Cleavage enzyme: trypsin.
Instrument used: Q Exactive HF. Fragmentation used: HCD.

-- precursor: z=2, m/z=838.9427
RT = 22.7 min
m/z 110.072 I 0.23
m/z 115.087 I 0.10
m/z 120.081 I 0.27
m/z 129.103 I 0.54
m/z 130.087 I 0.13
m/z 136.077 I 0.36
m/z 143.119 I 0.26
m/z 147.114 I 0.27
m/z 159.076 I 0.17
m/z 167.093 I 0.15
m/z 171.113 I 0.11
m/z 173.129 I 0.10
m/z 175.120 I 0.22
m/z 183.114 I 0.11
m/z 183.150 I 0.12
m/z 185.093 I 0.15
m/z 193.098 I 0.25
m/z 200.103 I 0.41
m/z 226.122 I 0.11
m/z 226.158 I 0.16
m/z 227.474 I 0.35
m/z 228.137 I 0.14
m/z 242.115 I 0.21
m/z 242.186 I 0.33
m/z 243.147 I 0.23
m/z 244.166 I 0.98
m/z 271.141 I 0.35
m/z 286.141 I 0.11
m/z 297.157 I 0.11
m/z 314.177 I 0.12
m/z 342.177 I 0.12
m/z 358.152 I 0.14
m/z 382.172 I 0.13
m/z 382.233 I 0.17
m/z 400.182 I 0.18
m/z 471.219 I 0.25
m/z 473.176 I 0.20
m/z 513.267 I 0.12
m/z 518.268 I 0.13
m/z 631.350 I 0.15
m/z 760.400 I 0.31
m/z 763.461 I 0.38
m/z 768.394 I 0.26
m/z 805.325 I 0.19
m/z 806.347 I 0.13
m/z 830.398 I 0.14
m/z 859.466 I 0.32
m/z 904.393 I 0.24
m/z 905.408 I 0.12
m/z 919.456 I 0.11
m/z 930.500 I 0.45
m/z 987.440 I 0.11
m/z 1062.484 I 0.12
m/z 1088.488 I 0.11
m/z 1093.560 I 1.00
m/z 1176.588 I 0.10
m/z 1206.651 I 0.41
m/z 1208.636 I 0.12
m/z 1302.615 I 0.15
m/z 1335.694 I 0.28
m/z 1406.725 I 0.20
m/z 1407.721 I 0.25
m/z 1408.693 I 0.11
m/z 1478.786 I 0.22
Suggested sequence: YH(+57.02)DFNAVTTITIPK (outside chance, 25%) / (+57.02)-YHDFNAVTTITIPK (outside chance, 15%)
Too few site-determining ions to place the modification firmly.
Measured neutral mass: 1675.871 Da
Peak labels under the best match: 244.166 = y2, 129.103 = y1-18, 136.077 = Y immonium, 120.081 = F immonium, 147.114 = y1, 904.393 = b7, 110.072 = H immonium, 473.176 = b3, 805.325 = b6, 1302.615 = b11-18, 358.152 = b2, 130.087 = y1-17, 987.440 = b8-18, 1088.488 = b9-18